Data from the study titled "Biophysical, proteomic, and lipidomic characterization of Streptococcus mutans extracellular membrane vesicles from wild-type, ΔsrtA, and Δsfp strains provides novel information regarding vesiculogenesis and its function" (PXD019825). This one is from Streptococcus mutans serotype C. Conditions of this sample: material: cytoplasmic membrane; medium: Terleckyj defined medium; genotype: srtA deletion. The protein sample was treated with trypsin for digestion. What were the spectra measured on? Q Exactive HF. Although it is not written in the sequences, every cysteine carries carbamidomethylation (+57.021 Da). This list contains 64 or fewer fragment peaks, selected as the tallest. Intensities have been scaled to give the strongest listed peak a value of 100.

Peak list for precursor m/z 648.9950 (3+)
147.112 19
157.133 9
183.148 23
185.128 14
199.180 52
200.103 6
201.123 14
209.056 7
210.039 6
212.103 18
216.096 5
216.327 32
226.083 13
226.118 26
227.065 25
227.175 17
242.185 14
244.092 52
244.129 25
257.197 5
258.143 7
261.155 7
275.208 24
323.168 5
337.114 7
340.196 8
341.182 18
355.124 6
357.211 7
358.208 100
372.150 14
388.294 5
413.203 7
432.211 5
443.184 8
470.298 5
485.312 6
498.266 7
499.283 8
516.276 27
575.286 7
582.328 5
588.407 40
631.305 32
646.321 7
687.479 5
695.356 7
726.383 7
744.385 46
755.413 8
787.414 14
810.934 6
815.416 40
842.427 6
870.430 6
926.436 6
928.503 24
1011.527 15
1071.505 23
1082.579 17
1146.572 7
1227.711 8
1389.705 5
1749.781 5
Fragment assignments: 147.112 -> y1, 261.155 -> y2, 358.208 -> y3, 516.276 -> y5, 631.305 -> y6, 744.385 -> y7, 815.416 -> y8, 928.503 -> y9, 1146.572 -> y11, 1389.705 -> y13, 695.356 -> y13(2+), 787.414 -> y15(2+), 244.092 -> b2, 372.150 -> b3, 443.184 -> b4, 870.430 -> b8, 244.129 -> y2-NH3, 340.196 -> y3-H2O, 341.182 -> y3-NH3, 498.266 -> y5-H2O, 726.383 -> y7-H2O, 1082.579 -> y11-CH4SO, 755.413 -> y15-CH4SO(2+), 842.427 -> y16-H2O(2+), 226.083 -> b2-H2O, 227.065 -> b2-NH3, 355.124 -> b3-NH3, 216.096 -> a2, 157.133 -> internal AI-CO, 185.128 -> internal AI, 200.103 -> internal QA, 212.103 -> internal PN, 357.211 -> internal IDK
Candidate: DQQAIDKAM[+15.9949]IALDGTPNK
Confidence: 0.99
Runners-up: none in contention
Calculated monoisotopic mass: 1943.9622 Da
Bonds covered: 14 of 17
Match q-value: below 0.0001
Neutral mass: 1943.963 Da
Residues whose order the peaks leave open: D1-Q2, D6-K7, G14-T15